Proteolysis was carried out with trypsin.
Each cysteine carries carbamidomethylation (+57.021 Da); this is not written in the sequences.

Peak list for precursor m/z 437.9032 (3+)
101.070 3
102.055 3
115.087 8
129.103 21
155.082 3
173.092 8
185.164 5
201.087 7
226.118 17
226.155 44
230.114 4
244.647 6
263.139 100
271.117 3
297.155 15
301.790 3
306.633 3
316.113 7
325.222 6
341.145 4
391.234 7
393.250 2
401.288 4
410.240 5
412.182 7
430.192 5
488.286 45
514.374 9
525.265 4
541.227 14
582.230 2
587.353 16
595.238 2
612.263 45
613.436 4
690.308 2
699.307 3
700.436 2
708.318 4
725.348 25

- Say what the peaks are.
  immonium Q 101.070; immonium E 102.055; a2 173.092; b2 201.087; internal-PQ 226.118; internal-PK 226.155; y4++ 244.647; y2 263.139; internal-PQA 297.155; b3 316.113; internal-VPK 325.222; internal-DPQ 341.145; y3 391.234; internal-PQAL 410.240; internal-DPQA 412.182; y4 488.286; b5 541.227; y5 587.353; b6-NH3 595.238; b6 612.263; y6 700.436; b7-NH3 708.318; b7 725.348

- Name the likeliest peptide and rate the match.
  AEDPQALVPKPF
Reliability: almost certain, 99%